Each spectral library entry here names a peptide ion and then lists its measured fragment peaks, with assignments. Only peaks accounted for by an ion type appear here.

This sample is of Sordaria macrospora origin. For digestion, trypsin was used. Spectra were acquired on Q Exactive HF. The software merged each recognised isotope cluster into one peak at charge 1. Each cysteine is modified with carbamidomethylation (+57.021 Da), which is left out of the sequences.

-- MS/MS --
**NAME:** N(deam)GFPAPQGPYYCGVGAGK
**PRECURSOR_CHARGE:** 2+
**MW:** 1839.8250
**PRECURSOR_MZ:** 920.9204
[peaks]
129.103   26 <y1-H2O>
141.103   38 <PA-CO internal>
169.098   51 <PA internal>
198.124   19 <PQ-CO internal>
204.135   47 <y2>
226.119   110 <PQ internal>
275.172   20 <y3>
283.142   43 <PQG internal>
292.130   30 <a3>
320.125   37 <b3>
332.194   105 <y4>
389.182   27 <a4>
394.211   23 <PAPQ internal>
417.177   42 <b4>
460.220   78 <a5>
488.215   86 <b5>
488.285   43 <y6>
648.314   82 <y7>
706.319   22 <PQGPYY internal>
811.384   49 <y8>
1071.494   121 <y10>
1128.516   283 <y11>
1239.552   31 <y12-NH3>
1336.604   77 <y13-NH3>
1353.628   1000 <y13>
1424.663   61 <y14>
1521.719   116 <y15>
1668.793   33 <y16>
Confidence: probable

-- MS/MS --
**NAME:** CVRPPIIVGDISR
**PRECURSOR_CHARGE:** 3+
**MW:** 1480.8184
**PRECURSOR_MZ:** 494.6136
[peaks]
158.092   42 <y1-NH3>
173.129   109 <IS-CO internal>
175.119   180 <y1>
185.165   99 <IV-CO internal>
201.123   55 <IS internal>
213.160   39 <IV internal>
232.112   69 <a2>
245.124   74 <y2-NH3>
262.152   84 <y2>
272.125   55 <VGD internal>
375.235   420 <y3>
416.208   205 <b3>
490.263   138 <y4>
513.260   593 <b4>
547.284   941 <y5>
582.318   219 <a5>
610.313   164 <b5>
611.866   37 <y11(2+)>
646.353   714 <y6>
695.403   530 <a6>
723.398   1000 <b6>
759.438   246 <y7>
808.488   245 <a7>
836.483   504 <b7>
Confidence: confident